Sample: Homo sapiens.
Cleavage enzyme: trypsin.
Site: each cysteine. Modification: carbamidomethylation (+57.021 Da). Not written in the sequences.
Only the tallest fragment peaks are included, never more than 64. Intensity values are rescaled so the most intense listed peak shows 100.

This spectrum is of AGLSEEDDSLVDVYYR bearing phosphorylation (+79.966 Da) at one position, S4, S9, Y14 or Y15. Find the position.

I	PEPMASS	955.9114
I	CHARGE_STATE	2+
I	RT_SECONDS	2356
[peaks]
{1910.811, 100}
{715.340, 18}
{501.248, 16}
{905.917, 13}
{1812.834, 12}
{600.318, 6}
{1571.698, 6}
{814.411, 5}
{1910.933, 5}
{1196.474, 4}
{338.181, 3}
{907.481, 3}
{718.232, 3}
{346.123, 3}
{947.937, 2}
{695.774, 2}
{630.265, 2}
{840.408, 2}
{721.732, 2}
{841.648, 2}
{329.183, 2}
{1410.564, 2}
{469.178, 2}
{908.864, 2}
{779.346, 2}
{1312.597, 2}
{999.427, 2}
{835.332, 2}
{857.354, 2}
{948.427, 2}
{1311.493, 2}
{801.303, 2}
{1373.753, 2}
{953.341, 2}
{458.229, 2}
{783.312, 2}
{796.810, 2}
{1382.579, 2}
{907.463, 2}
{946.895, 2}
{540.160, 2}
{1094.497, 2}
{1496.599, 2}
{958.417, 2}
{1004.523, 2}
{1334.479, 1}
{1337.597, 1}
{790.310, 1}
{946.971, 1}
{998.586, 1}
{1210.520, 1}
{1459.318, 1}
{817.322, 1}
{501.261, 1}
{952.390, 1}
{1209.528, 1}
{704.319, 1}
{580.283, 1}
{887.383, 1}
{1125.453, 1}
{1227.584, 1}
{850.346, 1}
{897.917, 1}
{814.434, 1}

The answer is S9, corresponding to AGLSEEDDS[Phospho]LVDVYYR. The modification must be on S9, not on S4, to fit b4 at 329.183, b5 at 458.229 and y8 at 1094.497. The evidence from y3 at 501.248, y4 at 600.318 and y5 at 715.340 fits S9 and not Y14. The ions y3 at 501.248, y4 at 600.318 and y5 at 715.340 fit S9 and not Y15.

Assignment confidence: very high, 99%
Labelled peaks: [(338.18, "y2"), (501.25, "y3"), (600.32, "y4"), (715.34, "y5"), (814.41, "y6"), (1094.50, "y8"), (1209.53, "y9"), (835.33, "y13++"), (329.18, "b4"), (458.23, "b5"), (817.32, "b8"), (1196.47, "b11"), (1311.49, "b12"), (1410.56, "b13"), (783.31, "y12-NH3++"), (1571.70, "y13-H3PO4"), (999.43, "b10-H3PO4"), (1312.60, "b13-H3PO4"), (1382.58, "a13"), (946.90, "precursor-H2O++"), (1910.81, "precursor"), (346.12, "internal-SEE")]